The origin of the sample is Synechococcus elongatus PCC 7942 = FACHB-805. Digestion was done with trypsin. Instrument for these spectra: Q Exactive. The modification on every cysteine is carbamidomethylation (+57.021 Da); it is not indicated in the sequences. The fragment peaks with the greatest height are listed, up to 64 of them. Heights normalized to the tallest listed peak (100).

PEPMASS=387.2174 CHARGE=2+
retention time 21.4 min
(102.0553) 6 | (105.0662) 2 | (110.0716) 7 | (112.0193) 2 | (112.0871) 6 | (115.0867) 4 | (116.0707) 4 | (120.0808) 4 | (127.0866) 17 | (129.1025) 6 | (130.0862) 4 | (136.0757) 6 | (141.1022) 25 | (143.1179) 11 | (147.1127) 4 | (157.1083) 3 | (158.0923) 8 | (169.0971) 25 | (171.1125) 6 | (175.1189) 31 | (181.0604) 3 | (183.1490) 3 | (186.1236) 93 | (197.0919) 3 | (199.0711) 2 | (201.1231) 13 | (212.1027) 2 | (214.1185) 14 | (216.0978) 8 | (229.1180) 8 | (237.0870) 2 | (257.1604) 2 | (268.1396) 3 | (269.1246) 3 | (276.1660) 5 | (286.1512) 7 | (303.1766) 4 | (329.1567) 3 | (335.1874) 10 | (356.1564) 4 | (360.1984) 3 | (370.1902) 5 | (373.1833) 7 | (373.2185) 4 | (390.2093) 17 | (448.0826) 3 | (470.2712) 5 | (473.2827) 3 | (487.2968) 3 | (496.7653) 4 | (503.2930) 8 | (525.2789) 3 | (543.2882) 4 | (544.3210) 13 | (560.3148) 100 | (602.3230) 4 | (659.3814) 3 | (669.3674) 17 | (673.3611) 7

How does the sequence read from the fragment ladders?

Neutral mass 772.420 Da (precursor m/z 387.2174, 2+).

Reading from the C-terminal end, the y series starts at water plus a proton (19.018):
y1 175.1189: +156.1011 = R
y2 303.1766: +128.0577 = Q
y3 360.1984: +57.0218 = G
y4 473.2827: +113.0843 = L/I
y5 560.3148: +87.0321 = S
y6 659.3814: +99.0666 = V
Step from the final y ion to the whole peptide (MH+): 114.05 = N

The match is NVSLGQR (calculated mass 772.419 Da). Note that the steps do not separate L from I.

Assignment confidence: 0.99
Assigned peaks:
- 112.0871: imm(R-NH3)
- 143.1179: internal-LG-CO
- 157.1083: y(1)-H2O
- 158.0923: y(1)-NH3
- 171.1125: internal-LG
- 175.1189: y(1)
- 186.1236: a(2)
- 197.0919: b(2)-NH3
- 201.1231: internal-SL
- 214.1185: b(2)
- 286.1512: y(2)-NH3
- 303.1766: y(2)
- 360.1984: y(3)
- 473.2827: y(4)
- 543.2882: y(5)-NH3
- 560.3148: y(5)
- 659.3814: y(6)